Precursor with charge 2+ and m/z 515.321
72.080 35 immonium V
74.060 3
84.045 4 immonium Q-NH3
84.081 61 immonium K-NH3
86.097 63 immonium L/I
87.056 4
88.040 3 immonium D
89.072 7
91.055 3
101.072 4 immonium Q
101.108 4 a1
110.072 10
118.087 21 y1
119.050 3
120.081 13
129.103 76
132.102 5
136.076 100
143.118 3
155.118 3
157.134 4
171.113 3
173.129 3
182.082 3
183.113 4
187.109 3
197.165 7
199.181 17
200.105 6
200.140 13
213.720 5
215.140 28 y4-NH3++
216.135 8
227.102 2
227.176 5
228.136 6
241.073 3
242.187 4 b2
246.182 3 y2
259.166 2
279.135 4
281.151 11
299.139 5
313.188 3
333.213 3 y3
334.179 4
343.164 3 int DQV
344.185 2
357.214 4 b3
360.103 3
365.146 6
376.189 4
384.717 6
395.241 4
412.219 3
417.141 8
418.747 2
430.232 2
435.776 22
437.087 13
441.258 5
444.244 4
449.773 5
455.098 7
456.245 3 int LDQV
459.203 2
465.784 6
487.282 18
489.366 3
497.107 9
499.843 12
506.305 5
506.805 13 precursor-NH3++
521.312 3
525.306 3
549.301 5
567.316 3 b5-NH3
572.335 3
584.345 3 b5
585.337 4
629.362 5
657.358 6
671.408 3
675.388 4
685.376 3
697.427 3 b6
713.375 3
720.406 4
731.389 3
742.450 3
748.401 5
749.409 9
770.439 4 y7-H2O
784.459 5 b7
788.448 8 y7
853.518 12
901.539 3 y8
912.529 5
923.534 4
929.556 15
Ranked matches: {"KLDQVLSKV": "confident"}
Molecular formula: C46H84N12O14
Monoisotopic mass: 1028.6230 Da
Share of listed intensity explained: 32%
Backbone bonds with an ion: 7 of 8
Order not fixed by the main ion series: Q4-V5

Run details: Sample organism: Homo sapiens. Note that the peptides were measured with no protease digestion. The instrument used was orbitrap.